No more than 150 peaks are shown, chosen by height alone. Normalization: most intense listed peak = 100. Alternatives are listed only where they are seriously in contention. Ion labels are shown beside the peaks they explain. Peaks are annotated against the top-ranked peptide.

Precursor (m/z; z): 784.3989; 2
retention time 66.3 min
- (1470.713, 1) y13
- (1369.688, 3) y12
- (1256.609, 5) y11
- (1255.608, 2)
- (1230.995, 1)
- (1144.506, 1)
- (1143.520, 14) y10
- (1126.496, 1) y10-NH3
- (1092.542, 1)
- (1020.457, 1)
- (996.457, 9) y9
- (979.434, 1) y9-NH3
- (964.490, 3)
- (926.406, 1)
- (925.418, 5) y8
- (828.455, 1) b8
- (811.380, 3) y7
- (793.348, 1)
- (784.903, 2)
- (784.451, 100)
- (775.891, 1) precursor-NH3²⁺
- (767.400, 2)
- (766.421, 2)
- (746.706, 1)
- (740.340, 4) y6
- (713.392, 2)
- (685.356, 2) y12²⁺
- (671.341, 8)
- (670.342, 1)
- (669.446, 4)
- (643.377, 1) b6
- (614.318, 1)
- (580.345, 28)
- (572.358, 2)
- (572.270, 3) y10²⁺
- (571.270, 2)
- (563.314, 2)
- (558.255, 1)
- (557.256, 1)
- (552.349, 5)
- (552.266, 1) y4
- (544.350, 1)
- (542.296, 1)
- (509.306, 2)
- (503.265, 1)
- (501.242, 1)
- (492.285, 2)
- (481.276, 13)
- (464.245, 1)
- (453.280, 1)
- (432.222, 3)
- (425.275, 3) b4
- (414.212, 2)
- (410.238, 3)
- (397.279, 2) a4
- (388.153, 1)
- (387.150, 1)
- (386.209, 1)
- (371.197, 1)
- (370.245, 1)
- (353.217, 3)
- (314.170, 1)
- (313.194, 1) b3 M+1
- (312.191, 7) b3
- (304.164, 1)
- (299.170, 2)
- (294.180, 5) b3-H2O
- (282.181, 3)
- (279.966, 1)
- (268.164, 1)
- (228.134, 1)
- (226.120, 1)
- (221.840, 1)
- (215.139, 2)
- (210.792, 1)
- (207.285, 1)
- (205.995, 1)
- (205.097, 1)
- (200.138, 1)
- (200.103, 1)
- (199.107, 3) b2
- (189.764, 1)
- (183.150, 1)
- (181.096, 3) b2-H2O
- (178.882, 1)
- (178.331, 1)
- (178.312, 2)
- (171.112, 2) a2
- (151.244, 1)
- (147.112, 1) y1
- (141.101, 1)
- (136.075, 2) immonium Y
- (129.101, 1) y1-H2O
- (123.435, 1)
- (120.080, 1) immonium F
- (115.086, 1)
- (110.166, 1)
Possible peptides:
  PTLLFANAGMNQYK, 0.99
Modifications: none
Formula: C71H110N18O20S
Calculated mass: 1566.7864 Da
Precursor mass error: -2.0 ppm
Share of listed intensity explained: 27%
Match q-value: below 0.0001

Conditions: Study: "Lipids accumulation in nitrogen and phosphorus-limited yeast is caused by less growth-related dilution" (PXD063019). The study's record names Yarrowia lipolytica and Rhodotorula toruloides. Recorded for this sample: strain: IFO0880; material: cells; method: label-free data-dependent acquisition, Orbitrap Fusion Lumos. Digestion was done with trypsin. Dissociation method: HCD.